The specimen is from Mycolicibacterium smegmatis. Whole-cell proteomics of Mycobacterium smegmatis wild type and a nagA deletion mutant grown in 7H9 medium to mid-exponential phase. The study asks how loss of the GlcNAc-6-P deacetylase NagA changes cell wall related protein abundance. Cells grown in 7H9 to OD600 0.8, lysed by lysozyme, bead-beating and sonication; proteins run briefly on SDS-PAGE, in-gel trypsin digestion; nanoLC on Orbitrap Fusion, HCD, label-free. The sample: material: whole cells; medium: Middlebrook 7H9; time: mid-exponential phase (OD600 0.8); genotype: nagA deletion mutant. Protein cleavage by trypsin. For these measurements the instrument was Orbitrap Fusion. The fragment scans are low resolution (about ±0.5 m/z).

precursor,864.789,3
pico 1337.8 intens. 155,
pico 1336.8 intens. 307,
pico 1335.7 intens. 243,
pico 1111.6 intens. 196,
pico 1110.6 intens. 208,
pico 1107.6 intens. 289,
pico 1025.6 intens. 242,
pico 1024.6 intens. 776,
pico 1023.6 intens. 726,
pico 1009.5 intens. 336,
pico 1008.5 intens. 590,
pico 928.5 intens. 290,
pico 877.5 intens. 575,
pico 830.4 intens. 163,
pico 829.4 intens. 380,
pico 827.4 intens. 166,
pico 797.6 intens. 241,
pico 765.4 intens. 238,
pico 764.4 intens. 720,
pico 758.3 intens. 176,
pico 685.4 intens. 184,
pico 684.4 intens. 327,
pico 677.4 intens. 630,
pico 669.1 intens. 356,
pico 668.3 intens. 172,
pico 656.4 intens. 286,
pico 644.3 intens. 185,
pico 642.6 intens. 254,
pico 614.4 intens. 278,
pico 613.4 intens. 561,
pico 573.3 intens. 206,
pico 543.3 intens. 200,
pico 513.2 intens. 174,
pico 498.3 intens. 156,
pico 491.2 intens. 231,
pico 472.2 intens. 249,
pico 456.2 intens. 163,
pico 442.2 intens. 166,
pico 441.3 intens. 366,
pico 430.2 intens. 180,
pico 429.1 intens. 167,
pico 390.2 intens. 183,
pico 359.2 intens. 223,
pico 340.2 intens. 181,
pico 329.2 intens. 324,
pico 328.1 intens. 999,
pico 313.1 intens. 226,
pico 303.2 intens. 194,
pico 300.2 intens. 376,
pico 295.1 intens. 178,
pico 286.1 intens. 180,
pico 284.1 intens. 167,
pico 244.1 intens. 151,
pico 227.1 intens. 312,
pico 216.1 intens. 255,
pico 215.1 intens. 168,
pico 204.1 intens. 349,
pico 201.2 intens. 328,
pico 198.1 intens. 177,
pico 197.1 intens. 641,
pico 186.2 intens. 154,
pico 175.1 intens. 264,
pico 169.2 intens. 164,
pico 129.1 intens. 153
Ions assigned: 175.1: y1; 613.4: y5; 684.4: y6; 797.6: y7; 1023.6: y9; 1110.6: y10; 1335.7: y13; 668.3: y13++; 827.4: y17++; 215.1: b2; 328.1: b3; 441.3: b4; 656.4: b6; 498.3: y4-H2O; 197.1: b2-H2O; 300.2: a3; 614.4: y5 isotope; 685.4: y6 isotope
Top hit: (ac)-TALLNTPVSGSSSPGASPELAPELVR (0.90)
Modifications: acetylation on the N-terminus
Elemental formula: C112H186N30O40
Matched intensity: 34%
Observed mass: 2591.345 Da
Stretches of unproven order: T1-A2, N5-T6, P7-S9, G10-S13, P14-A16, P18-E19, P22-V25